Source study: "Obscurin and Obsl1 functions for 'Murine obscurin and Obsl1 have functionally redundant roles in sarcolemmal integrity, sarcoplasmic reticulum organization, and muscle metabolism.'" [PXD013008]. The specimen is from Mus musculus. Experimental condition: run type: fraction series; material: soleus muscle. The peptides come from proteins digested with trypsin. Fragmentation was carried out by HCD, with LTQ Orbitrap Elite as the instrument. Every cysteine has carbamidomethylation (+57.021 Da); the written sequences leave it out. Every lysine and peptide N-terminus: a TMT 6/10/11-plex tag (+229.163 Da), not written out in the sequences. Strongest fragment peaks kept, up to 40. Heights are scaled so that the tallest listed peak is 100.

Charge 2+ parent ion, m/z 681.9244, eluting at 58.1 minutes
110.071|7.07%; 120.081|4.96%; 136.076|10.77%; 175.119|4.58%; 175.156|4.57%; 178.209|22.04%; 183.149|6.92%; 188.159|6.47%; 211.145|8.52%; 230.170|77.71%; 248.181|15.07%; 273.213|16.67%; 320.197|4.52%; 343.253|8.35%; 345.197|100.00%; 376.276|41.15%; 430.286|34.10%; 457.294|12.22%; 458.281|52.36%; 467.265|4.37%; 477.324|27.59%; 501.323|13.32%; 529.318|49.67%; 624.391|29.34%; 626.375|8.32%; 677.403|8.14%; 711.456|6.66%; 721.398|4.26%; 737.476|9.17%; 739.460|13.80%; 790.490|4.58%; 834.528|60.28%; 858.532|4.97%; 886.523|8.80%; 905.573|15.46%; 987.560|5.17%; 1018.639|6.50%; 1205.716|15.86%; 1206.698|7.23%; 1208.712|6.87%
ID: DIAPLFTK (confident)
Mods: only the fixed ones; Formula: C59[13C]8H109N11[15N]2O16; Calculated monoisotopic mass: 1361.8324 Da; Backbone bonds with an ion: 7 of 7; Protein's organism: Mus musculus; Neutral mass: 1361.834 Da
Labelled peaks:
120.081  imm. F
183.149  internal PL-CO
211.145  internal PL
230.170  tag ion
345.197  b1
376.276  y1
430.286  a2
458.281  b2
477.324  y2
501.323  a3
529.318  b3
624.391  y3
626.375  b4
711.456  a5
737.476  y4
739.460  b5
834.528  y5
858.532  a6
886.523  b6
905.573  y6